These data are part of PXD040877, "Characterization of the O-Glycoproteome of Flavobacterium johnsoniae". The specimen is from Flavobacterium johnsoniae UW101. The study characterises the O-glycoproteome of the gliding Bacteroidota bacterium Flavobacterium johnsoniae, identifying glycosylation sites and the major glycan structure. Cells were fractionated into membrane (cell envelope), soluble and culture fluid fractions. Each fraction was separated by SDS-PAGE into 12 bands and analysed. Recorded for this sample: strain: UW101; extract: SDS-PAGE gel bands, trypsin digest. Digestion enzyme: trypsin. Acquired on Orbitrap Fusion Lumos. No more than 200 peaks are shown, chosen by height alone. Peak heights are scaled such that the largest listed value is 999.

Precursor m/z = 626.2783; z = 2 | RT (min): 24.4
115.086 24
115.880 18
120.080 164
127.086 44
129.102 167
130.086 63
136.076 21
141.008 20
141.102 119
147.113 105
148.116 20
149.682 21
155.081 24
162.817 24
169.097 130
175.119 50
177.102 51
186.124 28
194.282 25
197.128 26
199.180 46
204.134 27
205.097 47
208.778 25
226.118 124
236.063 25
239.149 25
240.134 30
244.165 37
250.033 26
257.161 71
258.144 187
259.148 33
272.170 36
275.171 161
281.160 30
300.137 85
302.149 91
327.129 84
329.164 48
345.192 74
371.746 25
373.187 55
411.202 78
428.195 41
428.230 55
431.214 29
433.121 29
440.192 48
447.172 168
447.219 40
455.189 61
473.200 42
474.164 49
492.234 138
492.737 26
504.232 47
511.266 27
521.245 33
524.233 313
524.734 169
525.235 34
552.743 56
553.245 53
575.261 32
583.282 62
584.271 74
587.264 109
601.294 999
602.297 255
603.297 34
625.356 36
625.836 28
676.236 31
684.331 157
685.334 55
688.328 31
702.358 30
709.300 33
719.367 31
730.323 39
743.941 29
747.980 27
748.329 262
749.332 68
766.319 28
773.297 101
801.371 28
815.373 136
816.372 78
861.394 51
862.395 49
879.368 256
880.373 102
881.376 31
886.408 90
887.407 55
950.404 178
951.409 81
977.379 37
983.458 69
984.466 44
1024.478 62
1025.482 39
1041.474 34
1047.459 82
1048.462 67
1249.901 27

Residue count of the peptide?
12 amino acid residues.

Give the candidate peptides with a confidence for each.
FGPAMM[Oxidation]PGGDQK, confident

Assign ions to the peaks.
y1 = 147.113 | y2 = 275.171 | y4 = 447.219 | y6 = 601.294 | y8 = 879.368 | y8++ = 440.192 | y9 = 950.404 | y10 = 1047.459 | y10++ = 524.233 | y11++ = 552.743 | b2 = 205.097 | b3 = 302.149 | b4 = 373.187 | b5 = 504.232 | b10 = 977.379 | y1-H2O = 129.102 | y1-NH3 = 130.086 | y2-H2O = 257.161 | y2-NH3 = 258.144 | y6-H2O = 583.282 | y6-NH3 = 584.271 | y7-CH4SO = 684.331 | y7-H2O = 730.323 | y8-CH4SO = 815.373 | y9-CH4SO = 886.408 | y10-CH4SO = 983.458 | y10-CH4SO++ = 492.234 | b6-CH4SO = 587.264 | a2 = 177.102 | a4 = 345.192 | int(GP-CO) = 127.086 | int(PA-CO) = 141.102 | int(GP) = 155.081 | int(PA) = 169.097 | int(GPA) = 226.118 | int(PAM) = 300.137 | int(PGGD) = 327.129 | int(PAMM[Oxidation]) = 447.172 | int(PGGDQ) = 455.189 | imm(F) = 120.080 | y1 isotope = 148.116 | y2-NH3 isotope = 259.148 | y10-CH4SO++ isotope = 492.737 | y10++ isotope = 524.734 | y10++ 2nd isotope = 525.235 | y11++ isotope = 553.245 | y6 isotope = 602.297 | y6 2nd isotope = 603.297 | y7-CH4SO isotope = 685.334 | y8-CH4SO isotope = 816.372 | y8 isotope = 880.373 | y8 2nd isotope = 881.376 | y9-CH4SO isotope = 887.407 | y9 isotope = 951.409 | y10-CH4SO isotope = 984.466 | y10 isotope = 1048.462